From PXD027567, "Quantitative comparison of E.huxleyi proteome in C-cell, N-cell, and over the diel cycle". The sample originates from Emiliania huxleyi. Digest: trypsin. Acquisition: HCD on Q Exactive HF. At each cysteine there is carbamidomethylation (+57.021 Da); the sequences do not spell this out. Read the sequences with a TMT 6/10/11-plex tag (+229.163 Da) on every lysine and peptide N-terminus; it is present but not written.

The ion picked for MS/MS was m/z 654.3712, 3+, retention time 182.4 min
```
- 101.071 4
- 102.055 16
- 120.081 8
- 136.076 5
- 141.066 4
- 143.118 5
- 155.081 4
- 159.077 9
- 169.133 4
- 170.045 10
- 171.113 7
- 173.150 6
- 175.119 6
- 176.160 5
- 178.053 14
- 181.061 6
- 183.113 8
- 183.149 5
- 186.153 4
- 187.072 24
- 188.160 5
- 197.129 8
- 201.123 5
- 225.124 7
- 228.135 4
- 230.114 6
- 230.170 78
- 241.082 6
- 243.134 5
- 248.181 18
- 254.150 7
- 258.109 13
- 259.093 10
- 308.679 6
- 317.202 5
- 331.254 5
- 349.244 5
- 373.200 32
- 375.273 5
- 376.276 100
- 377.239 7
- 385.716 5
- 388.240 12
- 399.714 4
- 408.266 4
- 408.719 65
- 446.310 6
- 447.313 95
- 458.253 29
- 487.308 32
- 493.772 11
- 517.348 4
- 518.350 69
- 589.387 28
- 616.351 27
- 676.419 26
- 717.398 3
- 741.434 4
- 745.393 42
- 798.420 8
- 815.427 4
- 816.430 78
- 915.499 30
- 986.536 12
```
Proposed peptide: SAVEEAVAGELSAAAK - 0.99
PTMs: only the fixed ones
Elemental formula: C79[13C]8H147N19[15N]2O29
Precursor error: +1.8 ppm
Intensity explained: 71%
Bonds covered: 13 of 15
Precursor neutral mass: 1960.092 Da
Stretches of unproven order: G9-L11
Assigned peaks: 102.055: immonium E; 141.066: SA-H2O internal; 143.118: AV-CO internal; 159.077: SA internal; 171.113: AV internal; 183.113: LS-H2O internal; 187.072: GE internal; 201.123: LS internal; 225.124: EL-H2O internal; 228.135: VAG internal; 230.114: SAA internal; 230.170: cleaved tag; 241.082: EE-H2O internal; 243.134: EL internal; 258.109: AGE internal; 259.093: EE internal; 317.202: b1; 376.276: y1; 388.240: b2; 447.313: y2; 487.308: b3; 518.350: y3; 589.387: y4; 616.351: b4; 676.419: y5; 717.398: a5; 745.393: b5; 798.420: b6-H2O; 816.430: b6; 915.499: b7; 986.536: b8